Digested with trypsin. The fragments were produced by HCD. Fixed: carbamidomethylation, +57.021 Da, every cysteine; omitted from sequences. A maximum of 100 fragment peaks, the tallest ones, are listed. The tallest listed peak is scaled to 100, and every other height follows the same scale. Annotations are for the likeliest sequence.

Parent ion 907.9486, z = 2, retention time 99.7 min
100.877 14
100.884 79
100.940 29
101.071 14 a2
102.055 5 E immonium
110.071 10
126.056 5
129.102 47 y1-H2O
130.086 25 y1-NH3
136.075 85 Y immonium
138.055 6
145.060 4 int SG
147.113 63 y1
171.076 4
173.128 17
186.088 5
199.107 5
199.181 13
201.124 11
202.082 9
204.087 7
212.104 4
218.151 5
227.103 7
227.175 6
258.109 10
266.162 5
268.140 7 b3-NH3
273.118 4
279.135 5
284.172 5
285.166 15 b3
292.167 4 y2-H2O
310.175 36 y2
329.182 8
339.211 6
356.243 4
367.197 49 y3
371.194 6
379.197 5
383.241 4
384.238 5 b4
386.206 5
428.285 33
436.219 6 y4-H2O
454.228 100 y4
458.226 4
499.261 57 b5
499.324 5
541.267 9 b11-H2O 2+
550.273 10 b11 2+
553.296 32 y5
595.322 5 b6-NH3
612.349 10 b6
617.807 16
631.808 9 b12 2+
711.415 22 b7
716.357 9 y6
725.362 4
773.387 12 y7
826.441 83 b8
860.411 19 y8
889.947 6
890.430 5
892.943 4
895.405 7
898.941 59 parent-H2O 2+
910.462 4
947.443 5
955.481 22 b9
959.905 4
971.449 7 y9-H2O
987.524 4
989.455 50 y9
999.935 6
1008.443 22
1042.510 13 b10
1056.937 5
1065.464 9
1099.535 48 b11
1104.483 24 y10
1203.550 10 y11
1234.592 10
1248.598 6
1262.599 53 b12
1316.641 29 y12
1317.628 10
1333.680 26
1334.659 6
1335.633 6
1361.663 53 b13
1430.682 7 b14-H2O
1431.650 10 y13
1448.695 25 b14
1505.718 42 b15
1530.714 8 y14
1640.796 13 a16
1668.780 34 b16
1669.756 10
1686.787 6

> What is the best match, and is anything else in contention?
AGRVDLVDESGYVSGYK, 99%

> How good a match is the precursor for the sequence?
Referenced to the computed m/z of 907.9496, the error is -1.1 ppm.